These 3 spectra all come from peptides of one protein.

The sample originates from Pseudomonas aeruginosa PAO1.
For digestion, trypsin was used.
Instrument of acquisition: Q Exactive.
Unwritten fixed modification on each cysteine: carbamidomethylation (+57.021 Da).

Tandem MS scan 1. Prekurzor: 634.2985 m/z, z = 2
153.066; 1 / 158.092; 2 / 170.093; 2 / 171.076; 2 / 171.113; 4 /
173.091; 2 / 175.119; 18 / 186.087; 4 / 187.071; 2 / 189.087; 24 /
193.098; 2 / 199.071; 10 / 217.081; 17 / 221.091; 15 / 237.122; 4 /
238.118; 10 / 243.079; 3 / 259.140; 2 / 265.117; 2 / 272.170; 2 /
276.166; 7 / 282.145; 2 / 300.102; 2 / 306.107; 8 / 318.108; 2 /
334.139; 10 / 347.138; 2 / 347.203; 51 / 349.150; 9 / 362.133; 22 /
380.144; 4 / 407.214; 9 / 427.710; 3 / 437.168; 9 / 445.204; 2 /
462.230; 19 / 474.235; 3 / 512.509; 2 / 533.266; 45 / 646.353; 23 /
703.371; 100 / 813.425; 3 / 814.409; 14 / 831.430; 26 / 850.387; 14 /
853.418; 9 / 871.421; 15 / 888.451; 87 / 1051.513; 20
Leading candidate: DTYGQGLADATR
Probability correct: 99%
Fragment matches: y1-NH3+ at 158.092, internal GL at 171.113, internal AT at 173.091, y1+ at 175.119, internal GQ at 186.087, internal AD at 187.071, a2+ at 189.087, internal YG-CO at 193.098, b2-H2O+ at 199.071, b2+ at 217.081, internal YG at 221.091, internal TY-CO at 237.122, y2-NH3+ at 259.140, internal TY at 265.117, y2+ at 276.166, y3+ at 347.203, internal YGQ at 349.150, b3-H2O+ at 362.133, b3+ at 380.144, y8-H2O++ at 407.214, b4+ at 437.168, y4-NH3+ at 445.204, y4+ at 462.230, y5+ at 533.266, y6+ at 646.353, y7+ at 703.371, y8-H2O+ at 813.425, y8-NH3+ at 814.409, y8+ at 831.430, y9-NH3+ at 871.421, y9+ at 888.451, y10+ at 1051.513

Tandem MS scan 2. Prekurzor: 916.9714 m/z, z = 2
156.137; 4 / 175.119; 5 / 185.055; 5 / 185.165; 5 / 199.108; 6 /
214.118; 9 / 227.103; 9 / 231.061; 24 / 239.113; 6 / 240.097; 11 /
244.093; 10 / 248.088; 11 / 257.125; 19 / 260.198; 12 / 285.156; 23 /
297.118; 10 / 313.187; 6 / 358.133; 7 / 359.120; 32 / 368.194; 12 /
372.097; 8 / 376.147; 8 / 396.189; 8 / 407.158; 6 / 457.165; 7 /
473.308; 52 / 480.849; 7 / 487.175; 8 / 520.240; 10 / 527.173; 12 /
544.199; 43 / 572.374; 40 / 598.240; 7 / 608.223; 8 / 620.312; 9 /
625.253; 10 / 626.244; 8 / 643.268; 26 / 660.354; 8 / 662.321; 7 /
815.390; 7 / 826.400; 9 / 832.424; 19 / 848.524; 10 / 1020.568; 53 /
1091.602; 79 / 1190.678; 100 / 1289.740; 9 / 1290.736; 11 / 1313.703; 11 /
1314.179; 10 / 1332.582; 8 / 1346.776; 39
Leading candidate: DDQQGVVAGDYIVNVLK
Probability correct: 99%
Fragment matches: internal VN at 214.118, b2+ at 231.061, internal DQ at 244.093, internal QQ at 257.125, y2+ at 260.198, internal QGV at 285.156, internal VNV at 313.187, b3+ at 359.120, internal AGDY at 407.158, y4+ at 473.308, b4+ at 487.175, b5-NH3+ at 527.173, b5+ at 544.199, y5+ at 572.374, b6-H2O+ at 625.253, b6-NH3+ at 626.244, b6+ at 643.268, y7+ at 848.524, y9+ at 1020.568, y10+ at 1091.602, y11+ at 1190.678, y12+ at 1289.740, y12+ 13C at 1290.736, y13+ at 1346.776

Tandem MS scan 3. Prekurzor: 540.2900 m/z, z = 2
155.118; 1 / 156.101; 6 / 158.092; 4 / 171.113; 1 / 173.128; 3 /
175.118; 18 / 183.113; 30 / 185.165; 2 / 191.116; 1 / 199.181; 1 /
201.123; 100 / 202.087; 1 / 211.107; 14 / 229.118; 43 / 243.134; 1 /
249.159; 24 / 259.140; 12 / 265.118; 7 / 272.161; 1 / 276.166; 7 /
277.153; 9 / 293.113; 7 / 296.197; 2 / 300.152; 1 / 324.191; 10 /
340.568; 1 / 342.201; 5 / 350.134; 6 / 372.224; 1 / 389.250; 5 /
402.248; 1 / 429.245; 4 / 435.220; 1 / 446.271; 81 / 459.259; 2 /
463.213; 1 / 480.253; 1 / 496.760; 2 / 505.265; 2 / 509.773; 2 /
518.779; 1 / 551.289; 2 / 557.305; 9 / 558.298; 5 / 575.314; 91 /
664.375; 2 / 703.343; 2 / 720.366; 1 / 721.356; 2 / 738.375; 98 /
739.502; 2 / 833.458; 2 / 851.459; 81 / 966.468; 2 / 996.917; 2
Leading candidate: EVLYEGLTR
Probability correct: 99%
Fragment matches: y1-NH3+ at 158.092, internal GL at 171.113, y1+ at 175.118, a2+ at 201.123, b2-H2O+ at 211.107, b2+ at 229.118, internal LY-CO at 249.159, y2-NH3+ at 259.140, internal YE-CO at 265.118, internal GLT at 272.161, y2+ at 276.166, internal LY at 277.153, internal YE at 293.113, internal EGL at 300.152, b3-H2O+ at 324.191, b3+ at 342.201, internal YEG at 350.134, y3-NH3+ at 372.224, y3+ at 389.250, y4-NH3+ at 429.245, y4+ at 446.271, b4+ at 505.265, y5-H2O+ at 557.305, y5+ at 575.314, y6-H2O+ at 720.366, y6-NH3+ at 721.356, y6+ at 738.375, y7-H2O+ at 833.458, y7+ at 851.459

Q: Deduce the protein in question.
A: Amino acid binding protein (PA4913, Q9HUQ0).

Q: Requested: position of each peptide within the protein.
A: DDQQGVVAGDYIVNVLK (148-164), DTYGQGLADATR (175-186), EVLYEGLTR (196-204).

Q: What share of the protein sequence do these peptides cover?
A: 10% coverage, from 38 of 374 residues.